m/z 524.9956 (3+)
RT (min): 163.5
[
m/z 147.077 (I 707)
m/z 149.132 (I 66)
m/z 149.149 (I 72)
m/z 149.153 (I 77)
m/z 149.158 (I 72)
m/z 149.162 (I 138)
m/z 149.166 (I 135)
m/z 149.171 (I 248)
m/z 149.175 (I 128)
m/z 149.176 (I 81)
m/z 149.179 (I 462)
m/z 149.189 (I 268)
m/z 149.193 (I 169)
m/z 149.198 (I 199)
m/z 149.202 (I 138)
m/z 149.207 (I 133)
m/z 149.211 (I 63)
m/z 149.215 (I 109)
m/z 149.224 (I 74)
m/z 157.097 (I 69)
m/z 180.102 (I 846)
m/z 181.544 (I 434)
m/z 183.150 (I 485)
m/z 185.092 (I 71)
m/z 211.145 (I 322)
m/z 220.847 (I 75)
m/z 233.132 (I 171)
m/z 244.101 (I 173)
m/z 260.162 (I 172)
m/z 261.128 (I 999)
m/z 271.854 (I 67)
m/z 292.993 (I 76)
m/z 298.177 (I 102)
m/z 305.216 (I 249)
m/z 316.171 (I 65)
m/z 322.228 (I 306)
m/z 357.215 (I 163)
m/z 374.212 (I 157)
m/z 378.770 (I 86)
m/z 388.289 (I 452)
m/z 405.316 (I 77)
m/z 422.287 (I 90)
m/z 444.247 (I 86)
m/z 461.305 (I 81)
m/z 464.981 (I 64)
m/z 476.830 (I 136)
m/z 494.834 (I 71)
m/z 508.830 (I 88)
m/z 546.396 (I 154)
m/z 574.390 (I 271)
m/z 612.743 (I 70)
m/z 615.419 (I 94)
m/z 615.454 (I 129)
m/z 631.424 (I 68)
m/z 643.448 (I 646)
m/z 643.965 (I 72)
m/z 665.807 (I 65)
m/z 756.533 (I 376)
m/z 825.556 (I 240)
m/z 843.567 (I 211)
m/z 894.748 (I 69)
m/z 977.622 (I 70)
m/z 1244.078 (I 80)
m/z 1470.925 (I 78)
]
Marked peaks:
147.077 y_1+
260.162 y_2+
357.215 y_3+
444.247 y_4+
261.128 b_2+
374.212 b_3+
508.830 b_6++
233.132 a_2+
298.177 ISP internal
643.448 PLK(+304.21) internal
756.533 IPLK(+304.21) internal
843.567 PLK(+304.21)IS internal
305.216 whole tag
Sequences that fit:
- IM(+15.99)IPLK(+304.21)ISPLQ, 0.99
Modified residues: oxidation on M2 and a TMTpro tag on K6; Precursor mass error: +0.3 ppm; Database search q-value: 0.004; Protein: Protein NipSnap homolog 1 (Nipsnap1, O55125); Location: 274-284; Observed mass: 1571.965 Da; Residues the ladder does not order: I1-M2, P4-K6

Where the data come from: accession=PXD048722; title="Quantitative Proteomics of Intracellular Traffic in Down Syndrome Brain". Origin (species): Mus musculus. Proteolysis was carried out with trypsin. Spectra from Orbitrap Fusion.